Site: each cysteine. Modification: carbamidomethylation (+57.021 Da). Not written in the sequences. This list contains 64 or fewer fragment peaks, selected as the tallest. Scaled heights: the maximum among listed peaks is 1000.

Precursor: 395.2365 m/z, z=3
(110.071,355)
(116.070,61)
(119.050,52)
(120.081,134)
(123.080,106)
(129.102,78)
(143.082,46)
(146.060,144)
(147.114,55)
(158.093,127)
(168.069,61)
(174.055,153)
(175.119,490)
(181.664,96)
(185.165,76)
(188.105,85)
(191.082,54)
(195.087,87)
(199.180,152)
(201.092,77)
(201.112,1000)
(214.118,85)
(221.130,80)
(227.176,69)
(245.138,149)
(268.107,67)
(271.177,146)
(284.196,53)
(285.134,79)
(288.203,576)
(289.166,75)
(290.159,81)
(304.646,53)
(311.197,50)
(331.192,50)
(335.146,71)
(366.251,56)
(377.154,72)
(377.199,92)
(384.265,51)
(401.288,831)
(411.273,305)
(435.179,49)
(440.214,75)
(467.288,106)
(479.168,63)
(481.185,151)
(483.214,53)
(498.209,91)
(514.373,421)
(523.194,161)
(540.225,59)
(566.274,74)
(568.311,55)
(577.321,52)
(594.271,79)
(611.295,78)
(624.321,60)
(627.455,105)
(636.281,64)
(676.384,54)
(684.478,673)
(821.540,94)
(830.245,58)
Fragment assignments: 401.288 (y3), 684.478 (y6), 288.203 (y2), 175.119 (y1), 514.373 (y4), 110.071 (imm. H), 411.273 (y7++), 199.180 (int(LL-CO)), 271.177 (y2-NH3), 120.081 (imm. F), 158.093 (y1-NH3), 627.455 (y5), 821.540 (y7), 195.087 (int(HG)), 188.105 (a2), 285.134 (int(FH)), 227.176 (int(LL)), 540.225 (b5-NH3), 284.196 (int(GLL)), 384.265 (y3-NH3)
Peptide call: NTFHGLLLLR (99%)
Monoisotopic mass: 1182.6873 Da
Precursor mass error: +0.3 ppm
Backbone bonds with an ion: 7 of 9
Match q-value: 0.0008
Source protein: Inactive dihydropteroate synthase 2 (folP2, P9WNC9)
Observed mass: 1182.688 Da

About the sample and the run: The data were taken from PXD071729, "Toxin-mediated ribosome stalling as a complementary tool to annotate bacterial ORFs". The sample was sourced from Mycobacterium tuberculosis H37Rv. Enzyme: trypsin. MS used: Orbitrap Eclipse.